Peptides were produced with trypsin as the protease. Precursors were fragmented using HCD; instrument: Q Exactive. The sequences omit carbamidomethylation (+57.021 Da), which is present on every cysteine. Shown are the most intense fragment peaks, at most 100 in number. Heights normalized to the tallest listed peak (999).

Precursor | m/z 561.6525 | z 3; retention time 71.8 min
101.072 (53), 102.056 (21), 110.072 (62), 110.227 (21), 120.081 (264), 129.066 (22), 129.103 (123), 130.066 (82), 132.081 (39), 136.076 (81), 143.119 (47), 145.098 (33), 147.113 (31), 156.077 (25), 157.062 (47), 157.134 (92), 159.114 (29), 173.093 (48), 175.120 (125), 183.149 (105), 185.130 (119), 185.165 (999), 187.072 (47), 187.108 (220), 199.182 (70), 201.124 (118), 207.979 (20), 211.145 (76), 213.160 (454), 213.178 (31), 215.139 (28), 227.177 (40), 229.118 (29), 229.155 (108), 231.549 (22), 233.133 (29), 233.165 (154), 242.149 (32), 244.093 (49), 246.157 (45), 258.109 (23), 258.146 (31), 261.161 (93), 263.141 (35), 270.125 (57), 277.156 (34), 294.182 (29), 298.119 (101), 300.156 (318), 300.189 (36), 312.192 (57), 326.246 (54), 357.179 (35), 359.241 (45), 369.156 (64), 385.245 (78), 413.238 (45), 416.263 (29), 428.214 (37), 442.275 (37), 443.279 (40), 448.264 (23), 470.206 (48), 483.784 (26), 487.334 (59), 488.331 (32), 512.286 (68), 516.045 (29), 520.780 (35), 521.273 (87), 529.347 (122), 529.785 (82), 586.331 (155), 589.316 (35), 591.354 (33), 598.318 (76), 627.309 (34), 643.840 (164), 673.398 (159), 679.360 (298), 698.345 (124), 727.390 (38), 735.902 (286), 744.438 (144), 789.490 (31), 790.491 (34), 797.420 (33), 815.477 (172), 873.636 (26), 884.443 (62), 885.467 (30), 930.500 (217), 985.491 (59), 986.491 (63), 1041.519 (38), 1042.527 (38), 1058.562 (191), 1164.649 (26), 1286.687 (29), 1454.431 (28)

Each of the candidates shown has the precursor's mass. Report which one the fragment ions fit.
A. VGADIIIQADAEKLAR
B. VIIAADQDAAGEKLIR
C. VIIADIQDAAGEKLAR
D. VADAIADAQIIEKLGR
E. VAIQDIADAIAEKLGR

Pick C, VIIADIQDAAGEKLAR. Count of matched b and y ions: 4 for A, 7 for B, 17 for C, 2 for D and 2 for E.

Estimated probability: 0.99
Assigned peaks:
175.12: y1
246.16: y2
359.24: y3
487.33: y4
673.40: y6
744.44: y7
815.48: y8
930.50: y9
1058.56: y10
529.79: y10++
586.33: y11++
1286.69: y12
643.84: y12++
679.36: y13++
735.90: y14++
213.16: b2
326.25: b3
520.78: y10-H2O++
521.27: y10-NH3++
727.39: y14-NH3++
185.17: a2
129.07: int(AG)
157.13: int(IA-CO)
185.13: int(IA)
187.07: int(AD)
199.18: int(II-CO)
201.12: int(DI-CO)
227.18: int(II)
229.12: int(DI)
242.15: int(IQ)
244.09: int(QD)
258.11: int(DAA)
258.15: int(EK)
300.16: int(IAD)
357.18: int(DIQ)
413.24: int(IIAD)
428.21: int(ADIQ)
101.07: Imm-Q
102.06: Imm-E